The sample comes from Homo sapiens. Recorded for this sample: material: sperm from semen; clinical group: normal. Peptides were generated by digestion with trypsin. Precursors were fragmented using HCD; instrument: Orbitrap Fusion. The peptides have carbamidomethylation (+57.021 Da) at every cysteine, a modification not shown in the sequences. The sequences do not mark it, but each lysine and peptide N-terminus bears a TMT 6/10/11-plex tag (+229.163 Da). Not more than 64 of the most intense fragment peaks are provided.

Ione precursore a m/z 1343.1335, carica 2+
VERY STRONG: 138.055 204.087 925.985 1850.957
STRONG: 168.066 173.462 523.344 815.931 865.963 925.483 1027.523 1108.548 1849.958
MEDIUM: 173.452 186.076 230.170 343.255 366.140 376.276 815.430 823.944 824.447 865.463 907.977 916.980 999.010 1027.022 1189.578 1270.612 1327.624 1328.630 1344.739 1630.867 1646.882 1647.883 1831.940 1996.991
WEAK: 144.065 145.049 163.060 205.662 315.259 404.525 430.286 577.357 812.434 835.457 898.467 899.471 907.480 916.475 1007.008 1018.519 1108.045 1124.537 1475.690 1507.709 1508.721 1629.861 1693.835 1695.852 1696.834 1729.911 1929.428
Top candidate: LSFGSNSSDFK plus an N-glycan near 1038 Da; its composition is open
Certainty: 90%
What each peak is: 138.06 HexNAc fragment, 144.07 HexNAc fragment, 168.07 HexNAc-2H2O, 186.08 HexNAc-H2O, 204.09 HexNAc, 230.17 tag ion, 315.26 a1, 343.26 b1, 366.14 HexHexNAc, 376.28 y1, 430.29 b2, 523.34 y2, 577.36 b3, 812.43 y5, 823.94 Y0++, 824.45 Y0++ isotope, 835.46 b6, 925.48 Y1++, 1027.02 Y2++, 1108.05 Y3++, 1124.54 b9, 1646.88 Y0, 1647.88 Y0 isotope, 1849.96 Y1